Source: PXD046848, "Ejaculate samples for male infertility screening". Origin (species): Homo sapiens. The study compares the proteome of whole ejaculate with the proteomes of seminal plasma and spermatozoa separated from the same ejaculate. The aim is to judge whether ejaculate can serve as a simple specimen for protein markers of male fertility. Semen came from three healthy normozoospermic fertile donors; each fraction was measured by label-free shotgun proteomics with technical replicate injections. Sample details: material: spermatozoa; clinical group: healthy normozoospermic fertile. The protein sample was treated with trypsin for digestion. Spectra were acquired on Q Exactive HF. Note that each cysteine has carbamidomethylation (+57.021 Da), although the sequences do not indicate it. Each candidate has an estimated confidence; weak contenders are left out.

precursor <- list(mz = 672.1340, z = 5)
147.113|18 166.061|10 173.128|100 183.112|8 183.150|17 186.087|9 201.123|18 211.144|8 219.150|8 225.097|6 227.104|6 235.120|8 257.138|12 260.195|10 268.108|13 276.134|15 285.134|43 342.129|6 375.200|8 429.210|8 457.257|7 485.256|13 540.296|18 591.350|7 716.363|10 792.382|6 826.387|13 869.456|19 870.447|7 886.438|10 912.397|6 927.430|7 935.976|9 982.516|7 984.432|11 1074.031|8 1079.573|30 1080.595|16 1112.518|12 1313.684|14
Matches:
- SLFHPEDTGQVFQVSHSFPHPLYDMSLLK, probability 99%
Modifications: none; Chemical formula: C155H226N38O44S; Monoisotopic mass: 3355.6336 Da; Precursor error: +0.0 ppm; Explained intensity: 84%; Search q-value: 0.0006; Source protein: Prostate-specific antigen (KLK3, P07288); Residues: 79-107; Organism: Homo sapiens; Measured neutral mass: 3355.634 Da; Cleavage: one end was not made by the enzyme; Order taken from the database: S1-L2, F3-H4, P5-D7, V11-Q13, S15-F18, P19-H20, Y23-D24, M25-L27
Assignments:
y1 147.113
a2 173.128
b2-H2O 183.112
internal PL-CO 183.150
internal GQ 186.087
b2 201.123
internal PL 211.144
internal SH 225.097
internal HP 235.120
internal FH-CO 257.138
y2 260.195
internal FQ 276.134
internal FH 285.134
internal PED 342.129
internal QVF 375.200
a4 457.257
b4 485.256
y9++ 540.296
y5 591.350
b21+++ 792.382
b7 826.387
y7 869.456
y15++ 886.438
b8 927.430
y16++ 935.976
y8 982.516
b9 984.432
y9 1079.573
b10 1112.518
y11 1313.684